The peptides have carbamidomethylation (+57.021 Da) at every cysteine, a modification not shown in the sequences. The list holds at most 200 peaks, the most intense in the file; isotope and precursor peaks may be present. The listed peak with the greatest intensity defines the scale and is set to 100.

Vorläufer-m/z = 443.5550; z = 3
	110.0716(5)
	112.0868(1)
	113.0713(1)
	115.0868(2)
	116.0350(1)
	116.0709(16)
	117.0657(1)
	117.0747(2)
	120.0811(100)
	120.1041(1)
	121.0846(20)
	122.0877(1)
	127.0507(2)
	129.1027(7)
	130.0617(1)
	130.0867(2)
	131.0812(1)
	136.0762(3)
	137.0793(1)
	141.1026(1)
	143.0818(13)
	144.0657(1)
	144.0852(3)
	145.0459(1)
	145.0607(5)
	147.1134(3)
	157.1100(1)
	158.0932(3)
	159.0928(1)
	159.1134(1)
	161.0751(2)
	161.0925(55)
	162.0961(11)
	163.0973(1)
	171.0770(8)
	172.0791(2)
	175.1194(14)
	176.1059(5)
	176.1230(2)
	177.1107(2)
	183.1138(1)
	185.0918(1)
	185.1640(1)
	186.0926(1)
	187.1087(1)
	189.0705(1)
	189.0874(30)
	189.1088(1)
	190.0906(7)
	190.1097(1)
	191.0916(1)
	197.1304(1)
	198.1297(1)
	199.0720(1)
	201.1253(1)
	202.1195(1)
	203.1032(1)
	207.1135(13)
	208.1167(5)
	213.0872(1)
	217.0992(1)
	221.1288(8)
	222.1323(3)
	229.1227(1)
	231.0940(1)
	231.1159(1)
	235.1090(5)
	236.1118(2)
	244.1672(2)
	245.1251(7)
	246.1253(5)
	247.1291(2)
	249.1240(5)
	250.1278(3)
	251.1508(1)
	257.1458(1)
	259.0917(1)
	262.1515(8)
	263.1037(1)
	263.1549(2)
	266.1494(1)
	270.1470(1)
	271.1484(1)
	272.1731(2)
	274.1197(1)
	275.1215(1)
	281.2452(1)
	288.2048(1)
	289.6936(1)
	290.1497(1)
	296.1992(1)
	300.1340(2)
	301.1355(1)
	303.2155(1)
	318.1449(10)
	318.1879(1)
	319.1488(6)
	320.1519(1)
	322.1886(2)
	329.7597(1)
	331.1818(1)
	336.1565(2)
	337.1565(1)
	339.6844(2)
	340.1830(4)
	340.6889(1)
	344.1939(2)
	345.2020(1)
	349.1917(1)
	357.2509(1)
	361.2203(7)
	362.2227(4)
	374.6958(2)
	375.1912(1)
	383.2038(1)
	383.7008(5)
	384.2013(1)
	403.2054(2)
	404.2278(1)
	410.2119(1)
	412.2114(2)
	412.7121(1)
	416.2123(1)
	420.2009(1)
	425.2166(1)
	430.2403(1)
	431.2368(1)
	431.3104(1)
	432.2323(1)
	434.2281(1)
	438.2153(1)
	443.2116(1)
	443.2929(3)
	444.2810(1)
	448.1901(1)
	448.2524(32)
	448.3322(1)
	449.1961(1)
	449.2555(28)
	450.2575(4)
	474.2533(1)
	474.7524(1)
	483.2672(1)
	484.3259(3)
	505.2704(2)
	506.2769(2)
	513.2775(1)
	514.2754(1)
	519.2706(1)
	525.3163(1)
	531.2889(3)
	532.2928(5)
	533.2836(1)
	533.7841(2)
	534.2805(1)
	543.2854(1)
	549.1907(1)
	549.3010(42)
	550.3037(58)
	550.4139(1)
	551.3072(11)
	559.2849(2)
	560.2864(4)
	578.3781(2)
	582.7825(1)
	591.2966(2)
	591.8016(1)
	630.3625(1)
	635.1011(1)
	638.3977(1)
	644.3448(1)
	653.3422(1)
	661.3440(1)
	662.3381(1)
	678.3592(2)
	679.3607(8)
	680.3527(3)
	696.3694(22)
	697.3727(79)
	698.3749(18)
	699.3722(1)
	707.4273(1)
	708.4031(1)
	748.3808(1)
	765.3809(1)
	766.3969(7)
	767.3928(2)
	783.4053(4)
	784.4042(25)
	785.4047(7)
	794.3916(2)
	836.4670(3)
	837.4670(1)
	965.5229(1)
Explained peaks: 175.1194 [y1], 303.2155 [y2], 431.3104 [y3], 578.3781 [y4], 289.6936 [y4^2], 707.4273 [y5], 836.4670 [y6], 965.5229 [y7], 533.7841 [y8^2], 591.2966 [y9^2], 263.1037 [b2], 157.1100 [y1-H2O], 158.0932 [y1-NH3], 474.2533 [y7-H2O^2], 582.7825 [y9-NH3^2], 235.1090 [a2], 336.1565 [a3], 112.0868 [imm(R-NH3)], 120.0811 [imm(F)], 121.0846 [imm(F) isotope], 122.0877 [imm(F) 2nd isotope], 176.1230 [y1 isotope], 236.1118 [a2 isotope], 337.1565 [a3 isotope], 474.7524 [y7-H2O^2 isotope], 591.8016 [y9^2 isotope], 837.4670 [y6 isotope]
Best candidate: FDTEEEFKKR
How sure: 0.99
Modifications: none; Molecular formula: C59H89N15O20; Intensity explained: 19%; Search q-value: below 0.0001; Protein's organism: Homo sapiens; Observed mass: 1327.643 Da

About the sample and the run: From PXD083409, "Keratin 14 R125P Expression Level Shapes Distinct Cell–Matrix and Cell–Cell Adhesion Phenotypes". Sample source (organism): Homo sapiens. Sample details: material: integrin adhesion complexes from keratinocytes; time: 72 h culture; extract: DTBP-crosslinked integrin adhesion complex isolation, in-gel trypsin digestion. Digestion enzyme: trypsin. The instrument was Q Exactive HF.